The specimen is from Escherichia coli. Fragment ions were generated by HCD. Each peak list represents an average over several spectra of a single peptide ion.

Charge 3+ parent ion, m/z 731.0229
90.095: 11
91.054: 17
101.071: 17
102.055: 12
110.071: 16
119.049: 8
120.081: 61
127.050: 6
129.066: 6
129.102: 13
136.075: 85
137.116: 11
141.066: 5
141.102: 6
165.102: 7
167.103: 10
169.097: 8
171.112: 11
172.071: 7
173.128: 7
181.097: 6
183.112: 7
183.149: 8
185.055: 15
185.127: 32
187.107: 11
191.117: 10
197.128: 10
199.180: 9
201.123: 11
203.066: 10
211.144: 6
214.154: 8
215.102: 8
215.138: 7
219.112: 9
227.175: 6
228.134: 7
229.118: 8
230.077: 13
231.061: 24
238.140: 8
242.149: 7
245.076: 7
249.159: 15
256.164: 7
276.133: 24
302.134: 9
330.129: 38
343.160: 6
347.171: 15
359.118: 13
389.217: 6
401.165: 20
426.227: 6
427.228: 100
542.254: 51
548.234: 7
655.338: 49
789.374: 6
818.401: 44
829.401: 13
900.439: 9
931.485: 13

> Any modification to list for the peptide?
The answer is yes: a heavy SILAC label on R19.

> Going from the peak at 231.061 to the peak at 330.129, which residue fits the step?
Observed difference: 99.068. Matching residue: valine (V). Residue mass: 99.068.

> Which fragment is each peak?
y1 185.127, y2 256.164, y4 427.228, y5 542.254, y6 655.338, y7 818.401, y8 931.485, b2 231.061, b3 330.129, b4 401.165, b5 548.234, b7 789.374, a2 203.066, a3 302.134, internal VA 171.112, internal GN 172.071, internal DV-CO 187.107, internal AF-CO 191.117, internal II-CO 199.180, internal LD-CO 201.123, internal QI-CO 214.154, internal DV 215.102, internal AF 219.112, internal II 227.175, internal IN 228.134, internal LD 229.118, internal ND 230.077, internal QI 242.149, internal DE 245.076, internal FQ 276.133, internal IND 343.160, internal AFQ 347.171, internal NDE 359.118, internal FQI 389.217, imm(Q) 101.071, imm(E) 102.055, imm(F) 120.081, imm(Y) 136.075

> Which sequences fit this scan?
DDVAFQIINDELYLDGNAR(+10.01) - 99%

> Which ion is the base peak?
Identity of m/z 427.228: y4 - the last 4 residues (GNAR), charge 1+.

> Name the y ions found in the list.
y1, y2, y4, y5, y6, y7 and y8.

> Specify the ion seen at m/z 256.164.
The identity of the m/z 256.164 peak is y2: the last 2 residues (AR), charge 1+.